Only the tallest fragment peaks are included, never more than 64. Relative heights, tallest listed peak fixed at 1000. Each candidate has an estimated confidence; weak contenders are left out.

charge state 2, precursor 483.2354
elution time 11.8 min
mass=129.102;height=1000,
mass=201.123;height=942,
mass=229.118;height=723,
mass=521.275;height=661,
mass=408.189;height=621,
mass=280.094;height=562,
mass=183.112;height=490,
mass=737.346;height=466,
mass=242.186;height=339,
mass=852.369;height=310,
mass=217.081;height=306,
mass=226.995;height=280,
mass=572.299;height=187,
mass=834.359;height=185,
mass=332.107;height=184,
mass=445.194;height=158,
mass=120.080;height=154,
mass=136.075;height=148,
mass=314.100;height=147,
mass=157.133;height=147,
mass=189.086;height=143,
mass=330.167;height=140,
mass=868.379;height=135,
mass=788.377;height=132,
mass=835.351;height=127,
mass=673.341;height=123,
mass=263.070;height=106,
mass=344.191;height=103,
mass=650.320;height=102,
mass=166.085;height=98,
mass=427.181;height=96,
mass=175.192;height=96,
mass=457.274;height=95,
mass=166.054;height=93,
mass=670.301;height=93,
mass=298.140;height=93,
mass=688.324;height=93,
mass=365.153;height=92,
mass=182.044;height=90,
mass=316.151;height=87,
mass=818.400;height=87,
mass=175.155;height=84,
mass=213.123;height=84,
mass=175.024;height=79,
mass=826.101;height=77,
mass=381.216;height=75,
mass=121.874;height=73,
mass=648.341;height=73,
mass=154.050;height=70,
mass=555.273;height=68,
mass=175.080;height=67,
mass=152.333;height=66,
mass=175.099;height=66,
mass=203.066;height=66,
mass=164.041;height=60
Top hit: LDSELKNM[Oxidation]
Certainty: high
Modifications: oxidation on M8 | Molecular formula: C39H68N10O16S | Mass error: +2.8 ppm | Share of listed intensity explained: 62% | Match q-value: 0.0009 | Termini: one end was not made by the enzyme | Residues the ladder does not order: none
Interpreted peaks:
- y1, 166.054
- int. SE-CO, 189.086
- a2, 201.123
- int. DS, 203.066
- int. SE, 217.081
- b2, 229.118
- int. LK, 242.186
- y2-NH3, 263.070
- y2, 280.094
- b3-H2O, 298.140
- int. DSE-H2O, 314.100
- b3, 316.151
- int. SEL, 330.167
- int. DSE, 332.107
- y3-CH4SO, 344.191
- y3, 408.189
- b4-H2O, 427.181
- b4, 445.194
- y4-CH4SO, 457.274
- y4, 521.275
- y5, 650.320
- y6, 737.346
- y7-CH4SO, 788.377
- y7-H2O, 834.359
- y7-NH3, 835.351
- y7, 852.369

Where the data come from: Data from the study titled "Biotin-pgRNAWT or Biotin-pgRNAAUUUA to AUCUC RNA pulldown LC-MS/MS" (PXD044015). Biological source: Homo sapiens. Proteins were proteolysed with trypsin. The fragmentation method was HCD, and the measurements were made on Orbitrap Exploris 480.